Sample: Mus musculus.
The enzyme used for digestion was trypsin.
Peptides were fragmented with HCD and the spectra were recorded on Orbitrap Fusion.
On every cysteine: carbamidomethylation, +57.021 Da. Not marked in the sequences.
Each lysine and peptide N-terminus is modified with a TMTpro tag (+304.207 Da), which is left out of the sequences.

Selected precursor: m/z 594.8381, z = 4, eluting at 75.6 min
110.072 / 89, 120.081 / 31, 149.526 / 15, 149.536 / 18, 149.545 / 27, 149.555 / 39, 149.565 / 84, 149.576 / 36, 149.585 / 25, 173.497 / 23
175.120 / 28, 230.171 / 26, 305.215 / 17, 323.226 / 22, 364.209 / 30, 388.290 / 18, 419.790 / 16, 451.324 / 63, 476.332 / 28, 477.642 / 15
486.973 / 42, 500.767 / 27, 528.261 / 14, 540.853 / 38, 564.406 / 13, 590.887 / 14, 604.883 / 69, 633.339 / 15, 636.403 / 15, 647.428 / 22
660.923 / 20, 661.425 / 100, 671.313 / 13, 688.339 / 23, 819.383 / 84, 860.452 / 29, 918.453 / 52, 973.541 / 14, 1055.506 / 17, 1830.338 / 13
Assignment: TKLEQLHVMQEQQR (very high, 99%)
Formula: C90[13C]14H176N26[15N]4O30S
Explained intensity: 49%
Bond coverage: 9 of 13
Protein: SCY1-like protein 2 (Scyl2, Q8CFE4)
Measured neutral mass: 2375.323 Da
Stretches of unproven order: T1-K2, Q10-Q13
Annotation: 110.072 -> imm(H), 175.120 -> y1, 305.215 -> tag ion, 419.790 -> b2^2, 476.332 -> b3^2, 486.973 -> b7^3, 528.261 -> y8^2, 540.853 -> b4^2, 604.883 -> b5^2, 661.425 -> b6^2, 671.313 -> y5-NH3, 688.339 -> y5, 819.383 -> y6, 918.453 -> y7, 1055.506 -> y8